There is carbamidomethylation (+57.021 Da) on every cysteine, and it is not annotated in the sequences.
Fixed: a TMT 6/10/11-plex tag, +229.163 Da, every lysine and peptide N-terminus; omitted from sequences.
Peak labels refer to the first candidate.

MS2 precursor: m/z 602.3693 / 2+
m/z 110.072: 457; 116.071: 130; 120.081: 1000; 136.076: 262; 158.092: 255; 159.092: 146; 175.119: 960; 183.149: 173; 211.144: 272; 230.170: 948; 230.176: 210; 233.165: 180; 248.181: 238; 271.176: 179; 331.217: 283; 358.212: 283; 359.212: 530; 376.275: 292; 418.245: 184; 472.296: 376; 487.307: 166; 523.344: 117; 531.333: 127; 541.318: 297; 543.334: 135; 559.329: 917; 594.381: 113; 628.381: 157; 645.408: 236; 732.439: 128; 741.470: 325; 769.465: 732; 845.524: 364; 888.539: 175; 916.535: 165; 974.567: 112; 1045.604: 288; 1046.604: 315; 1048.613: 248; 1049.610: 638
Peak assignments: 175.12 = y1 +R, 645.41 = y5, 732.44 = y6 +S, 845.52 = y7 +L, 359.21 = b1 +E, 472.30 = b2 +L, 559.33 = b3 +S, 769.47 = b5 +PL, 916.54 = b6 +F, 158.09 = y1-NH3, 271.18 = y2-NH3, 418.25 = y3-NH3, 628.38 = y5-NH3, 358.21 = y6-NH3++, 541.32 = b3-H2O, 331.22 = a1, 531.33 = a3, 741.47 = a5, 888.54 = a6, 183.15 = PL-CO internal, 211.14 = PL internal, 120.08 = Imm-F, 230.17 = tag ion
Possible sequences:
1. ELSPLFLR | almost certain, 99%
PTMs: only the fixed ones
Precursor error: +1.2 ppm
Share of listed intensity explained: 69%
From protein: Small subunit processome component 20 homolog (UTP20, O75691)
Protein positions: 841-848
Stretches of unproven order: P4-L5

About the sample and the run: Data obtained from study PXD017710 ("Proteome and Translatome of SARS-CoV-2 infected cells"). Derived from Homo sapiens. Digestion of the proteins employed trypsin. Precursors were fragmented using HCD; instrument: Q Exactive HF.